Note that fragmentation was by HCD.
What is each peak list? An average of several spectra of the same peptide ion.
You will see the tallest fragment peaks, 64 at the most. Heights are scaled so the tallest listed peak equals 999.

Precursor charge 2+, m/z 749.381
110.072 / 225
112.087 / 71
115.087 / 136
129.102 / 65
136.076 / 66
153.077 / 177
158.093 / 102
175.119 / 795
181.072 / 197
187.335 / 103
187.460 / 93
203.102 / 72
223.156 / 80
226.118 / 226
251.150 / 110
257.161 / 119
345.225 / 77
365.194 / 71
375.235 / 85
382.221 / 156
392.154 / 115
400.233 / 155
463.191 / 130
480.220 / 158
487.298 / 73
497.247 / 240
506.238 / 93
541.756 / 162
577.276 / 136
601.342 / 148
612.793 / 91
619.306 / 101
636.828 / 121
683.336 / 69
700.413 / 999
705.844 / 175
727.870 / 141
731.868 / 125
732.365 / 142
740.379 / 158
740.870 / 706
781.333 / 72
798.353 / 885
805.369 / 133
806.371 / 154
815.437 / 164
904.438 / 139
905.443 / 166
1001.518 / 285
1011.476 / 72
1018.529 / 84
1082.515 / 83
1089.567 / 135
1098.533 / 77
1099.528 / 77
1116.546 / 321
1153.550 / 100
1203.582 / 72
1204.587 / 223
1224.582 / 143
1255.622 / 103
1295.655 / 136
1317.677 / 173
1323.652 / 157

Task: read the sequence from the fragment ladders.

The 2+ precursor ion, m/z 749.381, has neutral mass 1496.747 Da.

y ladder, starting at 19.018 for water plus a proton, read from the C-terminus:
y1 175.119: +156.101 = R
y3 345.225: +170.106 = a gap that could be A + V, or G + L/I
y5 487.298: +142.073 = a mass that would fit A + A
y6 601.342: +114.044 = N
y7 700.413: +99.071 = V
y8 815.437: +115.024 = D
y9 1001.518: +186.081 = W
y10 1116.546: +115.028 = D
Step from the last y ion to MH+: 381.21 = residues left unassigned

b series (read from the N-terminus; start 1.007, a proton):
b2 226.118: +225.111 = a gap that could be P + Q
b3 382.221: +156.103 = R
b4 497.247: +115.026 = D
b5 683.336: +186.089 = W
b6 798.353: +115.017 = D
b8 1011.476: +213.123 = a gap that could be G + R, or N + V
b9 1082.515: +71.039 = A
b10 1153.550: +71.035 = A
b11 1224.582: +71.032 = A
b12 1323.652: +99.070 = V
From the last b ion to the whole peptide (MH+ - H2O): 156.09 = R

So far the sequence reads (225.111 Da)RDWDVNAAAVR, with masses in place of the unread parts.

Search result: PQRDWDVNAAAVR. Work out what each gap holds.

225.111: PQ, 225.111 by calculation
Its calculated mass is 1496.748 Da, and the precursor gives 1496.747.

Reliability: 99%
Annotation: 175.119 y1, 345.225 y3, 487.298 y5, 601.342 y6, 700.413 y7, 815.437 y8, 1001.518 y9, 1116.546 y10, 636.828 y11²⁺, 226.118 b2, 382.221 b3, 497.247 b4, 683.336 b5, 798.353 b6, 1011.476 b8, 506.238 b8²⁺, 1082.515 b9, 541.756 b9²⁺, 1153.550 b10, 577.276 b10²⁺, 1224.582 b11, 612.793 b11²⁺, 1323.652 b12, 158.093 y1-NH3, 257.161 y2-NH3, 1098.533 y10-H2O, 1099.528 y10-NH3, 1255.622 y11-NH3, 365.194 b3-NH3, 480.220 b4-NH3, 781.333 b6-NH3, 1295.655 a12, 740.379 parent-H2O²⁺, 740.870 parent-NH3²⁺, 112.087 immonium R-NH3